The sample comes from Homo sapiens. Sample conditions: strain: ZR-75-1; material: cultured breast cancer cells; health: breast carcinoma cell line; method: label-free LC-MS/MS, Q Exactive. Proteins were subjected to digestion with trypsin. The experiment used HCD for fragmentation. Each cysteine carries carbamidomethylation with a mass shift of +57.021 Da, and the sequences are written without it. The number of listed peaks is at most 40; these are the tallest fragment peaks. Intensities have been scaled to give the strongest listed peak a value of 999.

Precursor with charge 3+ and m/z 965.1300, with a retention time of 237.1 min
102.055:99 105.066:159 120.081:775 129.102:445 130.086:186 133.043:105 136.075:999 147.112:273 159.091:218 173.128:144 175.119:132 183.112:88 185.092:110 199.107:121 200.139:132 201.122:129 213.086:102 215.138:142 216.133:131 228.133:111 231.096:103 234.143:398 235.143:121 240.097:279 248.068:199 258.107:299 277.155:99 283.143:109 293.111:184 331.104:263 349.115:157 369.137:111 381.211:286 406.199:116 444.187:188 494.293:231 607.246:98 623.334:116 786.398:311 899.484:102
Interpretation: SCTLYVGNLSFYTTEEQIYELFSK via the M+1 peak (90%)
PTMs: only the fixed ones; Chemical formula: C132H194N28O43S; Bond coverage: 9 of 23; Protein match: Nuclear cap-binding protein subunit 2 (NCBP2, P52298); Protein positions: 39-62; Protein's organism: Homo sapiens; Observed mass: 2892.368 Da (M+1 peak)
Peaks accounted for: imm. Y at 136.075, imm. F at 120.081, y1-H2O+ at 129.102, y2+ at 234.143, y6+ at 786.398, int EQ at 258.107, y3+ at 381.211, int EQ-H2O at 240.097, y1+ at 147.112, b3-H2O+ at 331.104, y4+ at 494.293, b2+ at 248.068, b4-H2O+ at 444.187, y1-NH3+ at 130.086, int YE at 293.111, b3+ at 349.115, int LS-CO at 173.128, int TL at 215.138, int NL-CO at 200.139, y2-H2O+ at 216.133, int LS at 201.122, y5+ at 623.334, int NL at 228.133, imm. C(cam) at 133.043, int TE at 231.096, int TE-H2O at 213.086, y7+ at 899.484, imm. E at 102.055, int LY at 277.155, b5-H2O+ at 607.246, int LS-H2O at 183.112